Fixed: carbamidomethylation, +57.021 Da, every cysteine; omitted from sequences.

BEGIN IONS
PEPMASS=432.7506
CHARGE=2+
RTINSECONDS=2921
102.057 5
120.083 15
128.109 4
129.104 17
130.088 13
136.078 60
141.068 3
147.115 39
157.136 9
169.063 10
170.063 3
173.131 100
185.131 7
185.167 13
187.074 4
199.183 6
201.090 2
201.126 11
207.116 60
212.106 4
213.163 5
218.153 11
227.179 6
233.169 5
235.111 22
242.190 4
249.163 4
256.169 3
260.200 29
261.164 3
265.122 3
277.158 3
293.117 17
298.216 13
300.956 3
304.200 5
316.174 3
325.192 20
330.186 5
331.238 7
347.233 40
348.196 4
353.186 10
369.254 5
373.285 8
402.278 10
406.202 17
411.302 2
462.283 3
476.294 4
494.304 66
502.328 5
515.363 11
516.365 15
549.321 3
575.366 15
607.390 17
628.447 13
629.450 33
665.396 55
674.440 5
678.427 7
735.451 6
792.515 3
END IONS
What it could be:
1) EGALFSLK (prob. 99%)
PTMs: none
Formula: C40H65N9O12
Theoretical neutral mass: 863.4753 Da
Backbone bonds with an ion: 7 of 7
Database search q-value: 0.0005
Protein match: Uncharacterized protein (RAK27_03015, A0AAW9JY48)
Residues: 190-197
Protein's organism: Carnobacterium maltaromaticum
Observed mass: 863.487 Da
Residues the ladder does not order: none
Ions assigned: 147.115 = y1, 260.200 = y2, 347.233 = y3, 494.304 = y4, 607.390 = y5, 304.200 = y5++, 678.427 = y6, 735.451 = y7, 187.074 = b2, 129.104 = y1-H2O, 130.088 = y1-NH3, 242.190 = y2-H2O, 476.294 = y4-H2O, 169.063 = b2-H2O, 353.186 = b4-H2O, 102.057 = a1, 330.186 = int(LFS-H2O), 348.196 = int(LFS), 120.083 = immonium F

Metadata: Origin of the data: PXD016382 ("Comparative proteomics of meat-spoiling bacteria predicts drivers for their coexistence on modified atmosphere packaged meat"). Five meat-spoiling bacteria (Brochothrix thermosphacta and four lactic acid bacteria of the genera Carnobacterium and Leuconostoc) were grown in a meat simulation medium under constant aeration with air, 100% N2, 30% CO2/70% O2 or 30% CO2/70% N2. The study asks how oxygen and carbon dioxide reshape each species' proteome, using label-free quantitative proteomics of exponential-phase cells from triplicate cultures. Sample conditions: material: bacterial cells; medium: meat simulation medium; time: exponential growth phase. Digested with trypsin. The spectra come from Q Exactive HF-X, and fragmentation was by HCD.